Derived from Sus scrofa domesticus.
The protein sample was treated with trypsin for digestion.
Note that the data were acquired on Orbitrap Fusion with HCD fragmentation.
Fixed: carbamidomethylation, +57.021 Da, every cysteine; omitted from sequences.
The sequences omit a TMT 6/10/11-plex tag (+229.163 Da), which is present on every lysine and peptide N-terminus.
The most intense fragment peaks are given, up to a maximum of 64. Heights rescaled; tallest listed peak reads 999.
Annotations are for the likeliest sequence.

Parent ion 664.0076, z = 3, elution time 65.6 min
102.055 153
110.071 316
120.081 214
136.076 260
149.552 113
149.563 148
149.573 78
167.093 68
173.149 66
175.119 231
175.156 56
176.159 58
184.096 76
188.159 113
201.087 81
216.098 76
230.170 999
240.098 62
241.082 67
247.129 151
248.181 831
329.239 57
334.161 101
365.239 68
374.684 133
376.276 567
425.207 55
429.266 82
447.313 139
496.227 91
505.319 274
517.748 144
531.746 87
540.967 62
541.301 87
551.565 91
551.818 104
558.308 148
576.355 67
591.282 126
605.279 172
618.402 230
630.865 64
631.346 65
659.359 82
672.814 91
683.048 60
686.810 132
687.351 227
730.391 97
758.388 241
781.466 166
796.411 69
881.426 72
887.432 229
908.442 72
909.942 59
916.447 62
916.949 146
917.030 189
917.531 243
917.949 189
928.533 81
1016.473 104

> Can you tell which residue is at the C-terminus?
Lysine, written K.

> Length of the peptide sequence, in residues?
12 residues.

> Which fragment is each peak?
230.170 -> cleaved tag; 376.276 -> y1; 505.319 -> y2; 136.076 -> imm(Y); 618.402 -> y3; 120.081 -> imm(F); 605.279 -> b8(2+); 781.466 -> y4; 102.055 -> imm(E); 374.684 -> b4(2+); 686.810 -> b9(2+); 496.227 -> b6(2+); 531.746 -> b7(2+); 928.533 -> y5

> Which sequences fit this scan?
SCRDENAFYLEK
Certainty: high

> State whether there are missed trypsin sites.
Count: 1. Location: after R3.